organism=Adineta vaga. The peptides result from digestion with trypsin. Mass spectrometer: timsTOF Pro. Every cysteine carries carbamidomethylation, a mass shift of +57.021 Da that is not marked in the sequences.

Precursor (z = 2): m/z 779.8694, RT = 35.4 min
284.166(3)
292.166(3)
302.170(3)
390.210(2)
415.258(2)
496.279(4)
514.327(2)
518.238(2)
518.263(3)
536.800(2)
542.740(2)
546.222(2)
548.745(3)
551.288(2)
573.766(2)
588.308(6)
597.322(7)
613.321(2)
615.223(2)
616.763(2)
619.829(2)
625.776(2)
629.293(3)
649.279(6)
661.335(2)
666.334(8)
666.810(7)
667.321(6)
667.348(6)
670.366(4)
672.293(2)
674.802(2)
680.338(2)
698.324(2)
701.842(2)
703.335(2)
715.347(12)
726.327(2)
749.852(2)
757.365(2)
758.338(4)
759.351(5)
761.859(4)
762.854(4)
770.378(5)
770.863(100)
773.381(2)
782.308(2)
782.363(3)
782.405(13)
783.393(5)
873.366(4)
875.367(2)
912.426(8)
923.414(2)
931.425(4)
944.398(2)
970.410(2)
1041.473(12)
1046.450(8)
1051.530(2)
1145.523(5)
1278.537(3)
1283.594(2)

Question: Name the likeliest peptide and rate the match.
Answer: EPYKEEDATSYVK (0.99)

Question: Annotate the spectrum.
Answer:
496.28 → y4+
597.32 → y5+
783.39 → y7+
912.43 → y8+
1041.47 → y9+
666.81 → y11++
715.35 → y12++
518.26 → b4+
629.29 → b5-H2O+
758.34 → b6-H2O+
873.37 → b7-H2O+
944.40 → b8-H2O+
1046.45 → b9-NH3+
770.86 → precursor-H2O++
292.17 → internal YK

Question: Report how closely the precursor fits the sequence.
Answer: Referenced to the computed m/z of 779.8672, the error is +2.8 ppm.

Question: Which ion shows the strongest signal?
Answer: The signal at m/z 770.863 is annotated precursor-H2O++: the whole peptide after loss of water.

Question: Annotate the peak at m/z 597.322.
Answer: The peak at m/z 597.322 is assigned to y5+, which represents the last 5 residues (TSYVK), charge 1+.

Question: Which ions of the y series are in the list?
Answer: y4, y5, y7, y8, y9, y11 and y12.